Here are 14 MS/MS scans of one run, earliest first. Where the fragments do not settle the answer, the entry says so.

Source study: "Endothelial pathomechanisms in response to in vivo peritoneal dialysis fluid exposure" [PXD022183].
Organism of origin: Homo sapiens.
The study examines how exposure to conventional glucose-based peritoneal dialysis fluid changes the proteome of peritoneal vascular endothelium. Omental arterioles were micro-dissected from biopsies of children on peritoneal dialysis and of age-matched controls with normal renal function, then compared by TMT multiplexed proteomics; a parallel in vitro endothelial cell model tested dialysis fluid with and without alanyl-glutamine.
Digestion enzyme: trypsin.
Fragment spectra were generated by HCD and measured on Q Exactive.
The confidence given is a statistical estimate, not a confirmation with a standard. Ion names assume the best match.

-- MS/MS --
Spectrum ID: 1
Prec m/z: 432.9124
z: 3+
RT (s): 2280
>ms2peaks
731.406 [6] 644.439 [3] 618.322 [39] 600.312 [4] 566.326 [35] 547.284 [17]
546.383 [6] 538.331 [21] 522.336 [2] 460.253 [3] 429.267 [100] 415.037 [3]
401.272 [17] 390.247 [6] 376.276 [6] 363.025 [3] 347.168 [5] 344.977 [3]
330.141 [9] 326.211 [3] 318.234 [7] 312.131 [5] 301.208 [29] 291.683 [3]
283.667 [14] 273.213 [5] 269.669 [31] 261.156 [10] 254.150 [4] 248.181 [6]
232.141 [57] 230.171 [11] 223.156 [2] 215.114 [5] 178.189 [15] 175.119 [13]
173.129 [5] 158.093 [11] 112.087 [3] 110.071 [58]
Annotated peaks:
y1 175.119
y2 232.141
y3 347.168
y4 460.253
y5 547.284
y6 618.322
y7 731.406
b1 301.208
b2 429.267
b3 566.326
b3++ 283.667
y1-NH3 158.093
y2-NH3 215.114
y3-NH3 330.141
y6-H2O 600.312
a1 273.213
a2 401.272
a3 538.331
imm(H) 110.071
imm(R-NH3) 112.087
cleaved tag 230.171
Call: [+229.1629]-AQHIASIDGR (99%)
Mods: a TMT 6/10/11-plex tag on the N-terminus
Matched intensity: 79%
Protein's organism: Homo sapiens
Peptide ends: one end was not made by the enzyme

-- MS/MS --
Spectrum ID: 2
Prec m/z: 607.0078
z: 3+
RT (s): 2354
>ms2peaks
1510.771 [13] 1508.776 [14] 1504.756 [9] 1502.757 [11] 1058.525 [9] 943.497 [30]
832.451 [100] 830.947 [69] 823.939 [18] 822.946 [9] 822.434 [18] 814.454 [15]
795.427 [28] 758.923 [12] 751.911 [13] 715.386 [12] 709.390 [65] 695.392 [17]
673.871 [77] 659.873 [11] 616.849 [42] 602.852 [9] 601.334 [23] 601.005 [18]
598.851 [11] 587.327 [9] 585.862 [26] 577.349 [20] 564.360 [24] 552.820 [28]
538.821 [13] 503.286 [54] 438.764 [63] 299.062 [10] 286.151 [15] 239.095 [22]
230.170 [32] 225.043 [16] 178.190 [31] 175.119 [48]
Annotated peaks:
y1 175.119
y5 587.327
y6 715.386
y7 814.454
y8 943.497
y9 1058.525
y11++ 751.911
b4++ 438.764
b5++ 503.286
b6++ 552.820
b7++ 616.849
b8++ 673.871
b9++ 709.390
b10++ 758.923
b11++ 822.946
y2-NH3 286.151
parent-H2O+++ 601.005
parent-NH3+++ 601.334
cleaved tag 230.170
Call: [+229.1629]-SSK[+229.1629]DEVQNAVQR (99%)
Mods: a TMT 6/10/11-plex tag on the N-terminus and a TMT 6/10/11-plex tag on K3
Matched intensity: 54%
Protein's organism: Homo sapiens
Peptide ends: one end was not made by the enzyme

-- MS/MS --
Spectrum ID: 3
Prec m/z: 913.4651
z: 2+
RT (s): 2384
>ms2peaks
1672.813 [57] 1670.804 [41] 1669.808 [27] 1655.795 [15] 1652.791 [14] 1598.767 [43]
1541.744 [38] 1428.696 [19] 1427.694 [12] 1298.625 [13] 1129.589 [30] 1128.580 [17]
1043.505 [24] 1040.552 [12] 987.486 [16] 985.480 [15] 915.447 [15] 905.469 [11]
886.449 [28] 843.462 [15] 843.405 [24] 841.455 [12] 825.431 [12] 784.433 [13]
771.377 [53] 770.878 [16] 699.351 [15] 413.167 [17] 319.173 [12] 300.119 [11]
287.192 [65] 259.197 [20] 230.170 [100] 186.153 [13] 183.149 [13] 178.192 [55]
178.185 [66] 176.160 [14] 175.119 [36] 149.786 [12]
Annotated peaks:
y1 175.119
y3 319.173
y8 784.433
y9 841.455
y12 1040.552
b1 287.192
b5 699.351
b7 843.405
b9 985.480
a1 259.197
int. P[+15.9949]GE 300.119
int. P[+15.9949]P[+15.9949]GE 413.167
cleaved tag 230.170
Call: [+229.1629]-GP[+15.9949]P[+15.9949]GESGAAGPTGPIGSR (40%); something unlisted (60%)

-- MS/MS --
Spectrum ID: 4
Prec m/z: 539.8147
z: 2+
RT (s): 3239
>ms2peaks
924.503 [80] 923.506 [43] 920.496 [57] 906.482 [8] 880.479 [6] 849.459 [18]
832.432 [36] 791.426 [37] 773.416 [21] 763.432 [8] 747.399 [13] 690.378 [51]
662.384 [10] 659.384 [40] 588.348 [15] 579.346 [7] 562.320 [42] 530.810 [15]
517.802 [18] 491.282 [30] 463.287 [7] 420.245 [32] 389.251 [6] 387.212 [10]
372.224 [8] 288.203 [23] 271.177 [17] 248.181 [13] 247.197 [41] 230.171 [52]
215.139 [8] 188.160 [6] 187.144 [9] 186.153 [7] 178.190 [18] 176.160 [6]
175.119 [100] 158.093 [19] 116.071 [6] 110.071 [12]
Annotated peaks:
y1 175.119
y2 288.203
y3 389.251
y5 588.348
y6 659.384
b1 420.245
b2 491.282
b3 562.320
b4 690.378
b5 791.426
y1-NH3 158.093
y2-NH3 271.177
y3-NH3 372.224
b5-H2O 773.416
a2 463.287
a4 662.384
a5 763.432
parent-H2O++ 530.810
int. TI-CO 187.144
int. TI 215.139
cleaved tag 230.171
Call: [+229.1629]-W[+3.9949]AAQTIR (90%)
Mods: a TMT 6/10/11-plex tag on the N-terminus and oxidation to kynurenine on W1
Matched intensity: 58%
Protein's organism: Homo sapiens

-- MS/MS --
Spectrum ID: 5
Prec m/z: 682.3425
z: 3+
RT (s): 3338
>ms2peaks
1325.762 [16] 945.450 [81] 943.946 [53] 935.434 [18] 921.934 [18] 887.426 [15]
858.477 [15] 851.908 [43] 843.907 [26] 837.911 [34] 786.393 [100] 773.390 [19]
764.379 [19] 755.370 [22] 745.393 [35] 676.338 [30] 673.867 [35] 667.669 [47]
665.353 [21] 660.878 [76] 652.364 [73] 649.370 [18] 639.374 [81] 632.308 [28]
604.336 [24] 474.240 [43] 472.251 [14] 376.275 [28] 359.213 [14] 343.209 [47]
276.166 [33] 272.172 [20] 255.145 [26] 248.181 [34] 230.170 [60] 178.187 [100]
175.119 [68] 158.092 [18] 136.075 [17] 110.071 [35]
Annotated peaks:
y1 175.119
y2 272.172
y3 343.209
y4 472.251
y15++ 786.393
y16++ 843.907
b1 359.213
b2 474.240
b4 632.308
b5 745.393
b6 858.477
b14++ 851.908
b15++ 887.426
y1-NH3 158.092
y2-NH3 255.145
parent-H2O+++ 676.338
imm(H) 110.071
cleaved tag 230.170
Call: [+229.1629]-EDTGLLATTHGPEEAPR and a sodium ion in place of a proton (+21.982 Da), position not fixed by the fragments (90%)
Protein's organism: Homo sapiens

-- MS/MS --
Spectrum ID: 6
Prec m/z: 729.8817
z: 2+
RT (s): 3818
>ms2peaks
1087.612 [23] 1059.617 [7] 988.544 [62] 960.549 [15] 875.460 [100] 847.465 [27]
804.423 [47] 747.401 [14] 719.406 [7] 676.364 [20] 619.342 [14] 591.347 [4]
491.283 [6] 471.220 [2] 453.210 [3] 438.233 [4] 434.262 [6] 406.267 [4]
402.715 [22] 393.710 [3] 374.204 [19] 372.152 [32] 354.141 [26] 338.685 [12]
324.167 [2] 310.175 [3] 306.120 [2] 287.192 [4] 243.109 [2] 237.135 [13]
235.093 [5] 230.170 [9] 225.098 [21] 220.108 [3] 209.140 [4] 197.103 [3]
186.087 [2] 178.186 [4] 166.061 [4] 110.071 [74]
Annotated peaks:
y2 235.093
y3 372.152
y4 471.220
b1 287.192
b2 434.262
b3 491.283
b4 619.342
b5 676.364
b6 747.401
b7 804.423
b8 875.460
b9 988.544
b10 1087.612
y3-H2O 354.141
y4-H2O 453.210
a2 406.267
a4 591.347
a6 719.406
a8 847.465
a9 960.549
a10 1059.617
int. GQ 186.087
int. HS-CO 197.103
int. VH-CO 209.140
int. HS 225.098
int. VH 237.135
int. GQG 243.109
int. VHS 324.167
imm(H) 110.071
cleaved tag 230.170
Call: [+229.1629]-GFGQGAGALVHSE (99%)
Mods: a TMT 6/10/11-plex tag on the N-terminus
Matched intensity: 88%
Protein's organism: Homo sapiens
Peptide ends: one end was not made by the enzyme

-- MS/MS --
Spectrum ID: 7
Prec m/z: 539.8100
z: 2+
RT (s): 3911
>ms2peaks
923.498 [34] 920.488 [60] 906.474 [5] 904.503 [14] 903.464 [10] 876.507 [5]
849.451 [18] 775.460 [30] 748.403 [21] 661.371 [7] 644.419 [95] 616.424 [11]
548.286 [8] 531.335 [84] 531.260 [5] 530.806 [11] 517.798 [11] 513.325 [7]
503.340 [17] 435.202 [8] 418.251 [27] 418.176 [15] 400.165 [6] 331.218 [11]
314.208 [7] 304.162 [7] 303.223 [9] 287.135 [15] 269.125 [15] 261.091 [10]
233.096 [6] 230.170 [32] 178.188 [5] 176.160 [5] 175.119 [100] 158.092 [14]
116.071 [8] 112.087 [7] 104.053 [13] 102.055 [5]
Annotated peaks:
y1 175.119
y2 304.162
y3 435.202
y4 548.286
y5 661.371
y6 748.403
b1 331.218
b2 418.251
b3 531.335
b4 644.419
b5 775.460
b6 904.503
y1-NH3 158.092
y2-NH3 287.135
y3-NH3 418.176
y4-NH3 531.260
b3-H2O 513.325
a1 303.223
a3 503.340
a4 616.424
a6 876.507
parent-H2O++ 530.806
int. ME-CO 233.096
int. ME 261.091
int. SLL 314.208
imm(E) 102.055
imm(M) 104.053
imm(R-NH3) 112.087
cleaved tag 230.170
Call: [+229.1629]-TSLLMER (99%)
Mods: a TMT 6/10/11-plex tag on the N-terminus
Matched intensity: 77%
Peptide ends: one end was not made by the enzyme

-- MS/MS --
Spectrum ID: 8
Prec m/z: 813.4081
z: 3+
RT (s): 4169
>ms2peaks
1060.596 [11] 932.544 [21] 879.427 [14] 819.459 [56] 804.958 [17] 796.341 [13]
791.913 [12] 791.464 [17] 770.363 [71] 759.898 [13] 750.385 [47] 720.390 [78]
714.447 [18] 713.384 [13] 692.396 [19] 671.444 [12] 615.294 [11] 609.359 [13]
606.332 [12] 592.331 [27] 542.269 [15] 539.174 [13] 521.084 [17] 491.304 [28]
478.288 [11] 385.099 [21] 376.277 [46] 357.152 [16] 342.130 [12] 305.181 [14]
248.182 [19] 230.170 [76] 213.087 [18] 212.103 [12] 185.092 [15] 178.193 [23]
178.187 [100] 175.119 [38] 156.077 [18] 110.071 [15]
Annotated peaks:
y1 376.277
y2 491.304
y3 606.332
y5 750.385
y6 879.427
b2 478.288
b3 592.331
b4 720.390
b5 819.459
b6 932.544
b7 1060.596
a4 692.396
a5 791.464
int. PDE 342.130
cleaved tag 230.170
Call: [+229.1629]-TFNQVIQTGPDEEGSDDK[+229.1629] (99%)
Mods: a TMT 6/10/11-plex tag on the N-terminus and a TMT 6/10/11-plex tag on K18
Matched intensity: 47%
Protein's organism: Homo sapiens
Peptide ends: one end was not made by the enzyme

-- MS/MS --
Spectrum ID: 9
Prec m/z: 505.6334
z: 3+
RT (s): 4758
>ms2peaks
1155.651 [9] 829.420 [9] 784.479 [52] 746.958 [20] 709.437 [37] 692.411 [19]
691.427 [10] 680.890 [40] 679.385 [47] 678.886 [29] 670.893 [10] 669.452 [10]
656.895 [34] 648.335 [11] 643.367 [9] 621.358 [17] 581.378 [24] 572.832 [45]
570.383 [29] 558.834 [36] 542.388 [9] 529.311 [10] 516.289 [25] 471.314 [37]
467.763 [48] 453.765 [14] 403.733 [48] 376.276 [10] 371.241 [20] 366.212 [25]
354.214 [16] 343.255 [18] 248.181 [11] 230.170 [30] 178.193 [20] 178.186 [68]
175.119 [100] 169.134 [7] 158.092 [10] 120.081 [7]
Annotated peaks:
y1 175.119
y3 371.241
y5 581.378
y6 709.437
b1 343.255
b2 471.314
b3 570.383
b4 669.452
y1-NH3 158.092
y3-NH3 354.214
y6-NH3 692.411
y7-NH3 829.420
a3 542.388
cleaved tag 230.170
Call: [+229.1629]-LQVVDQPLPVR + a sodium ion in place of a proton (+21.982 Da) (site open) (90%)
Protein's organism: Homo sapiens

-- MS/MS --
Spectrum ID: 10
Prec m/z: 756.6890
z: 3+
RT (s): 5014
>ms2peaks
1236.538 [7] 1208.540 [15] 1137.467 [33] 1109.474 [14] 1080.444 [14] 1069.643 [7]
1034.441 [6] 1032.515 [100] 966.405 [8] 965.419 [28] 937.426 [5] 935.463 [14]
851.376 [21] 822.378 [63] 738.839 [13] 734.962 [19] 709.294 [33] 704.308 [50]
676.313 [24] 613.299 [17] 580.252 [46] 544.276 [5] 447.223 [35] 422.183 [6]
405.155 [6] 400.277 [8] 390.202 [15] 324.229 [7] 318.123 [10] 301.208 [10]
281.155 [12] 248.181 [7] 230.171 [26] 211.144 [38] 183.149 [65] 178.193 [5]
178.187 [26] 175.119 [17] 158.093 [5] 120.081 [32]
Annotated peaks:
y1 175.119
y3 422.183
y5 580.252
y6 709.294
y7 822.378
y8 935.463
y9 1032.515
b1 390.202
b2 447.223
b3 544.276
b4 704.308
b5 851.376
b6 965.419
b7 1080.444
b8 1137.467
b9 1236.538
y1-NH3 158.093
y2-NH3 318.123
y3-NH3 405.155
a4 676.313
a6 937.426
a8 1109.474
a9 1208.540
int. PI-CO 183.149
int. PI 211.144
int. PIL 324.229
imm(F) 120.081
cleaved tag 230.171
Call: [+229.1629]-C[+57.0215]GPC[+57.0215]FNN[+0.9840]GVPILEGTSC[+57.0215]R (90%); [+229.1629]-C[+57.0215]GPC[+57.0215]FN[+0.9840]NGVPILEGTSC[+57.0215]R (5%)
Mods: a TMT 6/10/11-plex tag on the N-terminus, carbamidomethylation on C1, carbamidomethylation on C4, deamidation on N7 and carbamidomethylation on C17
Matched intensity: 84%
Protein's organism: Homo sapiens

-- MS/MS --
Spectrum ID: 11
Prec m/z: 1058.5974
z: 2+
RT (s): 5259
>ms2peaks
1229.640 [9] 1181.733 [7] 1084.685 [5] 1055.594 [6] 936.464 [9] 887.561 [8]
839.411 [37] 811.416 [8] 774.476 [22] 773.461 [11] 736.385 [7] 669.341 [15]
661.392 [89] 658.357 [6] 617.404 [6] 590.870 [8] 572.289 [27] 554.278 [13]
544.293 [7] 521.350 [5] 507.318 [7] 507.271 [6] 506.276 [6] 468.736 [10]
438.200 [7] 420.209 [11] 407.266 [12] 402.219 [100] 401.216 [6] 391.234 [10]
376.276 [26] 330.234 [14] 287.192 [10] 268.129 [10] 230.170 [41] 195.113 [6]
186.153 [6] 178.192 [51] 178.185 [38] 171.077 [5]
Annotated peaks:
y1 376.276
y2 507.318
y4 661.392
y5 774.476
y6 887.561
y9++ 590.870
b1 287.192
b2 402.219
b4 572.289
b5 669.341
b7 839.411
b8 936.464
b11 1229.640
b4-H2O 554.278
a4 544.293
a7 811.416
int. P[+15.9949]G 171.077
int. PP 195.113
int. P[+15.9949]GP 268.129
int. PPPV 391.234
int. PPVI 407.266
int. P[+15.9949]GPP[+15.9949]G 438.200
int. PPPVIL 617.404
cleaved tag 230.170
Call: [+229.1629]-GDP[+15.9949]GPP[+15.9949]GPPPVILPGMK[+229.1629] (75%); something unlisted (25%)

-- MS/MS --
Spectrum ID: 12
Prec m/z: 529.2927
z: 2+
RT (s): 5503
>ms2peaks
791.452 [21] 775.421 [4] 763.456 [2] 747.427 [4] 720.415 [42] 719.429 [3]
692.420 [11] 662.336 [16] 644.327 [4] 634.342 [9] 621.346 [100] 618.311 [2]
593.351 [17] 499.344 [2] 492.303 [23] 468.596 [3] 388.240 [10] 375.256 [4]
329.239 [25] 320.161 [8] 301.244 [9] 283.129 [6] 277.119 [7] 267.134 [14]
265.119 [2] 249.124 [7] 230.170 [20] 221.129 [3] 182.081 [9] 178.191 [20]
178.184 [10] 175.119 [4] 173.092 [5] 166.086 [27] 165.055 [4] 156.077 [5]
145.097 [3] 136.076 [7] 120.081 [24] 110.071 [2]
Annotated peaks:
y1 166.086
y2 267.134
b1 329.239
b2 492.303
b3 621.346
b4 720.415
b5 791.452
y2-H2O 249.124
y3-H2O 320.161
a1 301.244
a3 593.351
a4 692.420
a5 763.456
int. AT-CO 145.097
int. AT 173.092
imm(F) 120.081
imm(Y) 136.076
cleaved tag 230.170
Call: [+229.1629]-VYEVATF (99%)
Mods: a TMT 6/10/11-plex tag on the N-terminus
Matched intensity: 73%
Protein's organism: Homo sapiens
Peptide ends: one end was not made by the enzyme

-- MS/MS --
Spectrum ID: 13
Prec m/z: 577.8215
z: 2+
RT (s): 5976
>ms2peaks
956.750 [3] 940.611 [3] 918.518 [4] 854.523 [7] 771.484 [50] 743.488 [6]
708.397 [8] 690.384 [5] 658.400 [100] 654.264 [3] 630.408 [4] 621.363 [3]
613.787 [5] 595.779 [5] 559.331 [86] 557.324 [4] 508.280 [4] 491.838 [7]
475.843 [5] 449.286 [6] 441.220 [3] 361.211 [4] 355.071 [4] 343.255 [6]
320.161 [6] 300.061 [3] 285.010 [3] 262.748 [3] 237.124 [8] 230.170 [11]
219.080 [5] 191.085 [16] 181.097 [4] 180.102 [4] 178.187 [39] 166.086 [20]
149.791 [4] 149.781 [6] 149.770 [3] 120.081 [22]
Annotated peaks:
y1 166.086
y2 237.124
b1 343.255
b3 559.331
b4 658.400
b5 771.484
b6 918.518
y3-CH4SO 320.161
b6-CH4SO 854.523
a4 630.408
a5 743.488
int. M[+15.9949]A-CO 191.085
int. M[+15.9949]A 219.080
imm(F) 120.081
cleaved tag 230.170
Call: [+229.1629]-ITDVIM[+15.9949]AF (99%)
Mods: a TMT 6/10/11-plex tag on the N-terminus and oxidation on M6
Matched intensity: 71%
Protein's organism: Homo sapiens
Peptide ends: one end was not made by the enzyme

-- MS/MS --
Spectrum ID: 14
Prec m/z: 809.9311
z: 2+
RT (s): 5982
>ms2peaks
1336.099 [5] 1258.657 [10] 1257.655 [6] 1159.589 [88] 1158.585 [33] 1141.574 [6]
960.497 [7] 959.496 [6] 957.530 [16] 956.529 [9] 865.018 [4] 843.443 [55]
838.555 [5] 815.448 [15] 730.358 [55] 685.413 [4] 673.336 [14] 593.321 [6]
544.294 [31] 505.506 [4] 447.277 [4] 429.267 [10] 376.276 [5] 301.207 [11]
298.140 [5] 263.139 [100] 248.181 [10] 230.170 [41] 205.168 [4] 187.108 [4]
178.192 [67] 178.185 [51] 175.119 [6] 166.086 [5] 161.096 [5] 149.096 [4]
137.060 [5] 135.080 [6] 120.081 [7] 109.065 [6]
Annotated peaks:
y1 166.086
y2 263.139
b1 301.207
b2 429.267
b3 544.294
b4 673.336
b5 730.358
b6 843.443
b7 956.529
b9 1158.585
b10 1257.655
a6 815.448
imm(F) 120.081
cleaved tag 230.170
Call: [+229.1629]-AQDEGLLSDVVPF (99%)
Mods: a TMT 6/10/11-plex tag on the N-terminus
Matched intensity: 53%
Protein's organism: Homo sapiens
Peptide ends: one end was not made by the enzyme